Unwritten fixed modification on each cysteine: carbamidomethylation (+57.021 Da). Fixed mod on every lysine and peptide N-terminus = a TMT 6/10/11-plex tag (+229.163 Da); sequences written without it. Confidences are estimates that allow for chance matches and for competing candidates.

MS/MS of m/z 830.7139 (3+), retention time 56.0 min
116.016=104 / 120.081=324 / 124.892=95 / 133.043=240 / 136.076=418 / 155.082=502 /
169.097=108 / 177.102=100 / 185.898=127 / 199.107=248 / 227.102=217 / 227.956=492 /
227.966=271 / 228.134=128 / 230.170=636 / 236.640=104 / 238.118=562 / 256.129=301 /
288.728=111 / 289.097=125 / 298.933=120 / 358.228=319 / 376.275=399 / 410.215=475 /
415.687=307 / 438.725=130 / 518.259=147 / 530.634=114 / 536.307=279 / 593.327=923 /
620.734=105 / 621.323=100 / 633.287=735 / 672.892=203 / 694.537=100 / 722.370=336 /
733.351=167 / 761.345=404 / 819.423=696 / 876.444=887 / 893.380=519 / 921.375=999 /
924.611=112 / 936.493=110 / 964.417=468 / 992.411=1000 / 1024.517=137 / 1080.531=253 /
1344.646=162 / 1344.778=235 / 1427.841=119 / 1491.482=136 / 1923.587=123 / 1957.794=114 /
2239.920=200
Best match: QCDQCAPGTYGFGPEGCK
Est. probability: 0.99
Modified residues: only the fixed ones
Calculated mass: 2489.1179 Da
Matched intensity: 77%
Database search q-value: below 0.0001
Protein: Laminin subunit beta-1 (LanB1, P11046)
Residues: 818-835
Order not fixed by the main ion series: P7-G8, T9-Y10, G11-F12
Peaks accounted for:
mz,ion
992.411,b6
921.375,b5
593.327,y3
876.444,y6
633.287,b3
819.423,y5
230.170,cleaved tag
238.118,internal PGT-H2O
893.380,a5
155.082,internal PG
410.215,y5++
964.417,a6
136.076,Imm-Y
761.345,b4
376.275,y1
722.370,y4
120.081,Imm-F
358.228,b1
256.129,internal PGT
536.307,y2
1080.531,y8
199.107,internal PE-CO
133.043,Imm-C(cam)
227.102,internal PE
733.351,a4
1344.646,y10
518.259,b2
438.725,y6++
289.097,internal QC
169.097,internal AP

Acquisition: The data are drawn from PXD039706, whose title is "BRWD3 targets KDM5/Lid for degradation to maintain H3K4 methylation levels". Biological source: Drosophila melanogaster. Experimental condition: material: embryos; time: 18-24 h after egg laying; extract: anti-HA immunoprecipitation; mixed conditions: BRWD3-HA IP and Oregon-R control IP, 3 replicates each. Proteolysis: trypsin. The measurements used Orbitrap Fusion as the mass spectrometer and HCD for fragmentation.